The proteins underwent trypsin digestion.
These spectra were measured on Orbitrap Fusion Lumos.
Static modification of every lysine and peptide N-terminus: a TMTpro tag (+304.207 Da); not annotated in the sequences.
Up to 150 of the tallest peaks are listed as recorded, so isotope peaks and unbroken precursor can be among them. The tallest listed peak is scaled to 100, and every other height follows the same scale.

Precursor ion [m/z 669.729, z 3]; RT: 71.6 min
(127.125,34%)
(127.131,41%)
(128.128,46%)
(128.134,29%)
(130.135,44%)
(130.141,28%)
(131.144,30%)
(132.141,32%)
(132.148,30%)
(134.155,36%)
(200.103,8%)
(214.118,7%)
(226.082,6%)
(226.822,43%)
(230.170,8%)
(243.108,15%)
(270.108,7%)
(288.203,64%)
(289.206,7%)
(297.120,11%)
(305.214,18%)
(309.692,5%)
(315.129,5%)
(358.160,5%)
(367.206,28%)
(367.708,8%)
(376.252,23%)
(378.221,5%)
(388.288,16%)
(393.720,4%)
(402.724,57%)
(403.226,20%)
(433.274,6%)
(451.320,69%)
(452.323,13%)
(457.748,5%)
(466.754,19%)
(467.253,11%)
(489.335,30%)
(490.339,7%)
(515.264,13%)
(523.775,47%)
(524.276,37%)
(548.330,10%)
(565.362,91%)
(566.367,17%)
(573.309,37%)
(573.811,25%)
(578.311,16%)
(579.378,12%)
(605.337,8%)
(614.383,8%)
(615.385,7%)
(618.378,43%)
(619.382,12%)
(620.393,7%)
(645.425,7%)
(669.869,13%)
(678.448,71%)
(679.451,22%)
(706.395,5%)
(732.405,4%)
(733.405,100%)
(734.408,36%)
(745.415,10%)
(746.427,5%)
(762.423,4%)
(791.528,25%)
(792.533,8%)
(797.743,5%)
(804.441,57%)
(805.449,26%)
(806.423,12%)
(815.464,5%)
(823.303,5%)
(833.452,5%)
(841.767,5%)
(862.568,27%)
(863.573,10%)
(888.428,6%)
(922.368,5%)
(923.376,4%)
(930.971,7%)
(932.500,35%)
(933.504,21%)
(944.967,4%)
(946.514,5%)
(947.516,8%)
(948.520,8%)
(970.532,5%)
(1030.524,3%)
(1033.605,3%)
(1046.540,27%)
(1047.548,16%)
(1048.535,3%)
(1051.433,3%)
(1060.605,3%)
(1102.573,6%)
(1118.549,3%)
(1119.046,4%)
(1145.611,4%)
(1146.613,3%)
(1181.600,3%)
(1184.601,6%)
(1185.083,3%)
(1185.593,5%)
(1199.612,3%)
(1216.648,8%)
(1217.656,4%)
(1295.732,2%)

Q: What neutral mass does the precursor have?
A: 2006.165 Da, where the mass equals 3 times (m/z − 1.00728).

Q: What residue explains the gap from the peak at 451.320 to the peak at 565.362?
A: The gap is 114.042, which matches asparagine (N), residue mass 114.043.

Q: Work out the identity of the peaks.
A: 127.125 reporter ion, 127.131 reporter ion, 128.128 reporter ion, 128.134 reporter ion, 130.135 reporter ion, 130.141 reporter ion, 131.144 reporter ion, 132.141 reporter ion, 132.148 reporter ion, 134.155 reporter ion, 200.103 internal AQ, 214.118 internal NV, 243.108 internal QN, 305.214 cleaved tag, 315.129 internal DAQ, 358.160 internal LED, 376.252 b1, 451.320 y1, 452.323 y1 iso1, 489.335 b2, 490.339 b2 iso1, 565.362 y2, 566.367 y2 iso1, 618.378 b3, 619.382 b3 iso1, 678.448 y3, 679.451 y3 iso1, 733.405 b4, 734.408 b4 iso1, 791.528 y4, 792.533 y4 iso1, 804.441 b5, 805.449 b5 iso1, 862.568 y5, 863.573 y5 iso1, 932.500 b6, 933.504 b6 iso1, 1046.540 b7, 1047.548 b7 iso1, 1145.611 b8, 1146.613 b8 iso1, 1199.612 b9-NH3, 1216.648 b9, 1217.656 b9 iso1

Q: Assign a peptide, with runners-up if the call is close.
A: {"ALEDAQNVAILNK": "confident, 99%"}